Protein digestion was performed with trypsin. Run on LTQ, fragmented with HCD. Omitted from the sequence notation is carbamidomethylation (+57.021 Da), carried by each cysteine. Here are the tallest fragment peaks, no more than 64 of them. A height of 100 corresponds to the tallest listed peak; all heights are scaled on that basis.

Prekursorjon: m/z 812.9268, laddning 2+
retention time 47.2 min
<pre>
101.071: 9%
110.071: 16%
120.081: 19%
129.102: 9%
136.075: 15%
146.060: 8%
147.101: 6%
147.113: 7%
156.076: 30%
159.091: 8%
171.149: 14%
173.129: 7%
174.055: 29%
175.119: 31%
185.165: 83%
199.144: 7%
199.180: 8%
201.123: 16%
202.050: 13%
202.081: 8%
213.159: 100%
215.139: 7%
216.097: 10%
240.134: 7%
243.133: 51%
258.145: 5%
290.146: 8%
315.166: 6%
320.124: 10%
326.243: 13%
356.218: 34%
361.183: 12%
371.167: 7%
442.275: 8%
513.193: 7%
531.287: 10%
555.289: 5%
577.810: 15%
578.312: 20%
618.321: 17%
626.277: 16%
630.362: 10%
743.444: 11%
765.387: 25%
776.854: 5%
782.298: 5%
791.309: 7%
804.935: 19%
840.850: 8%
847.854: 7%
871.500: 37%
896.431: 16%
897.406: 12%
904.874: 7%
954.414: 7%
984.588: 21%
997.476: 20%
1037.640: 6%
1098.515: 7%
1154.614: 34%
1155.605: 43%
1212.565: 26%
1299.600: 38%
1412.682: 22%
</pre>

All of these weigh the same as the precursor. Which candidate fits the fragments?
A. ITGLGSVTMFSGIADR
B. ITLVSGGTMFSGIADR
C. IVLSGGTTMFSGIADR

Result: C, IVLSGGTTMFSGIADR.

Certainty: 90%
Matched peaks: 213.16 -> b2, 185.17 -> a2, 1299.60 -> y13, 175.12 -> y1, 1212.57 -> y12, 765.39 -> y7, 1412.68 -> y14, 997.48 -> y9, 120.08 -> F immonium, 618.32 -> y6, 201.12 -> LS internal, 896.43 -> y8, 326.24 -> b3, 361.18 -> y3, 216.10 -> GGT internal, 531.29 -> y5, 290.15 -> y2, 202.08 -> SGG internal, 240.13 -> LSG-18 internal, 1098.52 -> y10, 173.13 -> LS-28 internal, 315.17 -> LSGG internal, 258.15 -> LSG internal